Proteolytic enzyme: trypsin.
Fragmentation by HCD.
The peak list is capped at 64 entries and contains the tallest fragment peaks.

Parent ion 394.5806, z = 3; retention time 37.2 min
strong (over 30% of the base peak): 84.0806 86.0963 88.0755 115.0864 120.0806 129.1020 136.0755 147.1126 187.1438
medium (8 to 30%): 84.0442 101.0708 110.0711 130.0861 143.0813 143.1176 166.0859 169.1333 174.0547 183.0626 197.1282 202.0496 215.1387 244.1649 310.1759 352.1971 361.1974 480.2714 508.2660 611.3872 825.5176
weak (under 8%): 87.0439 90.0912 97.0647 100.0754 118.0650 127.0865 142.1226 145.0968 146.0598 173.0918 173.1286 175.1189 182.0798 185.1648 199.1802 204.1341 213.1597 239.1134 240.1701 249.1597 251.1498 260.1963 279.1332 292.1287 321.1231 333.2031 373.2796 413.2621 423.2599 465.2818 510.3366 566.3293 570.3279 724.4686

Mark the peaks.
147.1126 y(1), 260.1963 y(2), 373.2796 y(3), 187.1438 y(3)++, 510.3366 y(4), 611.3872 y(5), 724.4686 y(6), 825.5176 y(7), 413.2621 y(7)++, 143.0813 b(2), 129.1020 y(1)-H2O, 130.0861 y(1)-NH3, 115.0864 a(2), 352.1971 internal ITH, 465.2818 internal ITHL, 84.0806 imm(K-NH3), 86.0963 imm(L/I), 110.0711 imm(H)

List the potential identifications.
AATITITHLLK
Assignment confidence: 99%

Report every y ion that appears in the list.
y1, y2, y3, y4, y5, y6 and y7.